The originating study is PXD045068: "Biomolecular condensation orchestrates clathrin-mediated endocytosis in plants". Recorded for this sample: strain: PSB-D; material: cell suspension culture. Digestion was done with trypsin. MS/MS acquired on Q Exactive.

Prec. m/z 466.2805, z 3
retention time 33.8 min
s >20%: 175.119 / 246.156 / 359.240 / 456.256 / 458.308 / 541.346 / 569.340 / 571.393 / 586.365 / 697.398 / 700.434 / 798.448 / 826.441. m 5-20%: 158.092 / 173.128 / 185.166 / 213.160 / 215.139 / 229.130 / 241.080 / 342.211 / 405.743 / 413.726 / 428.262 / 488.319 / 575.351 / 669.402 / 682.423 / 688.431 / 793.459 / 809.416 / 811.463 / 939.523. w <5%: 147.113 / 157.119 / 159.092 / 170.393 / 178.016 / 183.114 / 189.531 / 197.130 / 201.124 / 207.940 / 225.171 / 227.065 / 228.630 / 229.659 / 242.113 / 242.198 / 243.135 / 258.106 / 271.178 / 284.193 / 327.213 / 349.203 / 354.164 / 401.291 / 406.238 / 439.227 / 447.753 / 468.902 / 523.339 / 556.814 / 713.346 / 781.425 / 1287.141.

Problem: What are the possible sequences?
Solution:
- RIGELQELVIAR: confident

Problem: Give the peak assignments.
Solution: b4 456.26; y4 458.31; y6 700.43; y3 359.24; b5 569.34; b7 826.44; y5 571.39; b6 697.40; y1 175.12; a5 541.35; a7 798.45; y2 246.16; a4 428.26; y7-NH3 811.46; y6-H2O 682.42; b7-NH3 809.42; y2-NH3 229.13; b8 939.52; int. LV-CO 185.17; b7++ 413.73; a6 669.40; int. LV 213.16; y7-H2O++ 405.74; y3-NH3 342.21; y1-NH3 158.09; int. EL-CO 215.14; b3 327.21; int. EL 243.14; int. QE 258.11; b4-NH3 439.23; b6++ 349.20; y4++ 229.66; a2 242.20; b4++ 228.63; y7-NH3++ 406.24

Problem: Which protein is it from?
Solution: SKA complex subunit 1 homolog (At3g60660, Q9LZZ7), residues 20 to 31; number of other genes with the same peptide: 1.

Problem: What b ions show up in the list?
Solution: b3, b4, b5, b6, b7 and b8.